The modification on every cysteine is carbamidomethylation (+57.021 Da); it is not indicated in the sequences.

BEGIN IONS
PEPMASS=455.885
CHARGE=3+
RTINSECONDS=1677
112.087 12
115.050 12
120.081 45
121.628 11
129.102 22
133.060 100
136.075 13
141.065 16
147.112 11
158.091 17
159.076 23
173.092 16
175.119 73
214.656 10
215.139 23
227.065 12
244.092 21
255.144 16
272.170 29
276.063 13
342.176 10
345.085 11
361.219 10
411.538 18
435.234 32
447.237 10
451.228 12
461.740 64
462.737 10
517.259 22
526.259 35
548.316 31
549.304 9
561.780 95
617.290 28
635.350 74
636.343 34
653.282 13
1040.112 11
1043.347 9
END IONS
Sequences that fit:
  DQAELRDSFER (confidence 99%)
Mods: none
Molecular formula: C56H88N18O22
Intensity explained: 44%
Bond coverage: 6 of 10
Measured neutral mass: 1364.633 Da
Residues whose order the peaks leave open: D1-Q2, L5-R6, D7-S8, F9-E10
Marked peaks: 112.09 [Imm-R-NH3], 120.08 [Imm-F], 158.09 [y1-NH3], 175.12 [y1], 227.07 [b2-NH3], 244.09 [b2], 451.23 [y3], 461.74 [y7^2], 517.26 [y8-H2O^2], 526.26 [y8^2], 561.78 [y9^2], 617.29 [y10-NH3^2], 653.28 [y5]

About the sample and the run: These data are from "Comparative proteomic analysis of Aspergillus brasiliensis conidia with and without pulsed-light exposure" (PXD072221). The material is from Aspergillus brasiliensis CBS 101740. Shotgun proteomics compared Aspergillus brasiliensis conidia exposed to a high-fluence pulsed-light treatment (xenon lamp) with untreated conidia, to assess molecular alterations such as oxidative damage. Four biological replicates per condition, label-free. The peptides come from proteins digested with trypsin. Source instrument: Q Exactive HF.